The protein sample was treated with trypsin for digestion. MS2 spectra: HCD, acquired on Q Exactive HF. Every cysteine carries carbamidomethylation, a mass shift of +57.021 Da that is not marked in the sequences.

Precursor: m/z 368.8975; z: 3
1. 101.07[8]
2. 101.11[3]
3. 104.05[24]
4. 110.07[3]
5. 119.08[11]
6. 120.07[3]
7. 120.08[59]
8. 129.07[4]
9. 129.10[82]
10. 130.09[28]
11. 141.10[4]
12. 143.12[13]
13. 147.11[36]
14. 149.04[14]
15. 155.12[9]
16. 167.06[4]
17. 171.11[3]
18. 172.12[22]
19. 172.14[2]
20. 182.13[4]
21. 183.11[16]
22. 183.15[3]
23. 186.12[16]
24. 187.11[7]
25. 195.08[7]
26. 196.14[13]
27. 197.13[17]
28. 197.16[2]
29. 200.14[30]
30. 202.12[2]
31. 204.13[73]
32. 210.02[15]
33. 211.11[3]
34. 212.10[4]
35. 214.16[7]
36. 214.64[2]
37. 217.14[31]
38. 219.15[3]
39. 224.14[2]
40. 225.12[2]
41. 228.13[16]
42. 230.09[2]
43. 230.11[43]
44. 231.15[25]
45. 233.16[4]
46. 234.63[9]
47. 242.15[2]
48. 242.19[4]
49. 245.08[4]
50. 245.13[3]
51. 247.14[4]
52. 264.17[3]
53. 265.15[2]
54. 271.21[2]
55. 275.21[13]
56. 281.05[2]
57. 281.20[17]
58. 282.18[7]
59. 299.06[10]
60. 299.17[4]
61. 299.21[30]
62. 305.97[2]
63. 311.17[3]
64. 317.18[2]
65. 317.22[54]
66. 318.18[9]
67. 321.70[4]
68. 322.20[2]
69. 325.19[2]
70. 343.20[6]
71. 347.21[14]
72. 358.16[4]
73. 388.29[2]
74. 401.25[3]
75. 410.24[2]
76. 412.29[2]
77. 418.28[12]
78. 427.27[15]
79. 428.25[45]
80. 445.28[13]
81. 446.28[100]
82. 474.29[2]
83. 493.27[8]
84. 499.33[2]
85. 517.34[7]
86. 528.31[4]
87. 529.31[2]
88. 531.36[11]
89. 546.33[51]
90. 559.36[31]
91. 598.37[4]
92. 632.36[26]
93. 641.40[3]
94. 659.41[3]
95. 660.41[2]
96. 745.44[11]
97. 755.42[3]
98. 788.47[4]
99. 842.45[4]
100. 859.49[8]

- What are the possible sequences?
  KAVFITQIGK
Estimated probability: 0.99

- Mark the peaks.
  immonium Q 101.07, a(1)+ 101.11, immonium F 120.08, y(1)-H2O+ 129.10, y(1)-NH3+ 130.09, b(3)-H2O++ 141.10, internal-AV-CO 143.12, y(1)+ 147.11, internal-AV 171.11, a(2)+ 172.14, b(2)-H2O+ 182.13, b(2)-NH3+ 183.11, y(2)-H2O+ 186.12, y(2)-NH3+ 187.11, b(2)+ 200.14, internal-TQ-CO 202.12, y(2)+ 204.13, internal-TQ-H2O 212.10, b(4)-H2O++ 214.64, internal-VF-CO 219.15, internal-TQ 230.11, internal-VF 247.14, y(5)-NH3++ 265.15, a(3)+ 271.21, b(3)-H2O+ 281.20, b(3)-NH3+ 282.18, internal-QIG 299.17, b(3)+ 299.21, y(3)+ 317.22, internal-AVF 318.18, b(6)-H2O++ 321.70, b(6)-NH3++ 322.20, internal-ITQ-H2O 325.19, internal-ITQ 343.20, a(4)+ 418.28, y(4)-H2O+ 427.27, y(4)-NH3+ 428.25, y(4)+ 445.28, b(4)+ 446.28, y(5)-H2O+ 528.31, a(5)+ 531.36, y(5)+ 546.33, b(5)+ 559.36, y(6)-H2O+ 641.40, y(6)+ 659.41, b(6)+ 660.41, b(7)+ 788.47
Further peaks fit a co-eluting peptide: MLNIDEIKK/3 at m/z 368.54, with b(2)+ 245.13, y(2)+ 275.21, y(3)+ 388.29, y(4)+ 517.34, y(5)+ 632.36, y(6)+ 745.44, y(7)+ 859.49